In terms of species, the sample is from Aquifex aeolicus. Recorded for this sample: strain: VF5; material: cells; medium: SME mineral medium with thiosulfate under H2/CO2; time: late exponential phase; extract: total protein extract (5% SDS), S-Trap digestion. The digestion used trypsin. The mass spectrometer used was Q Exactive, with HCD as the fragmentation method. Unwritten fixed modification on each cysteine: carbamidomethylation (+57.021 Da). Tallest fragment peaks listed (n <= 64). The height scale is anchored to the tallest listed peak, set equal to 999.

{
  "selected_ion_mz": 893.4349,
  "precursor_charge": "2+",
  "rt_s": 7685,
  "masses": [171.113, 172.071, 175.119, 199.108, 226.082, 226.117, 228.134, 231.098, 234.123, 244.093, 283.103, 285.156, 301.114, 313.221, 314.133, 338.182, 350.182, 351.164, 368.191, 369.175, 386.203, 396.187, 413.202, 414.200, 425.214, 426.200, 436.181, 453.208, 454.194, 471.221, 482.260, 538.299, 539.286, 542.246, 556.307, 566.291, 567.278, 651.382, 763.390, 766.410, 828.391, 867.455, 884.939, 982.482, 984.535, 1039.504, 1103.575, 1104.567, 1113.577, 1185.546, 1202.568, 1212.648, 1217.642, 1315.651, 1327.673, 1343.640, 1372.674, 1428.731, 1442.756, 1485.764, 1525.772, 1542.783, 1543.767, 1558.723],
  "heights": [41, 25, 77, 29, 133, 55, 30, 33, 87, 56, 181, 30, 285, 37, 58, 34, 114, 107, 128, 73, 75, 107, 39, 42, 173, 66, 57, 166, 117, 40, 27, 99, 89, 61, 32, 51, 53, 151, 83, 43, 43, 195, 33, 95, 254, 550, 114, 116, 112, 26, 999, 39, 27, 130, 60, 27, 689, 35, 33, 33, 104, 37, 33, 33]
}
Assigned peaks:
  175.119 y1 +R
  338.182 y2 +Y
  425.214 y3 +S
  538.299 y4 +I
  651.382 y5 +L
  766.410 y6 +D
  867.455 y7 +T
  982.482 y8 +D
  1039.504 y9 +G
  1202.568 y10 +Y
  1315.651 y11 +I
  1372.674 y12 +G
  1485.764 y13 +I
  1542.783 y14 +G
  244.093 b2 +EN
  301.114 b3 +G
  414.200 b4 +I
  471.221 b5 +G
  1185.546 y10-NH3
  226.082 b2-H2O
  283.103 b3-H2O
  396.187 b4-H2O
  453.208 b5-H2O
  454.194 b5-NH3
  566.291 b6-H2O
  567.278 b6-NH3
  1343.640 b13-H2O
  386.203 a4
  171.113 internal-GI
  172.071 internal-NG
  228.134 internal-GIG
  285.156 internal-NGI
Candidate: ENGIGIYGDTDLISYR
Confidence: firm
Calculated monoisotopic mass: 1784.8581 Da
Bonds covered: 14 of 15
Observed mass: 1784.855 Da
Peptide ends: one end was not made by the enzyme
Order not shown by the fragments: E1-N2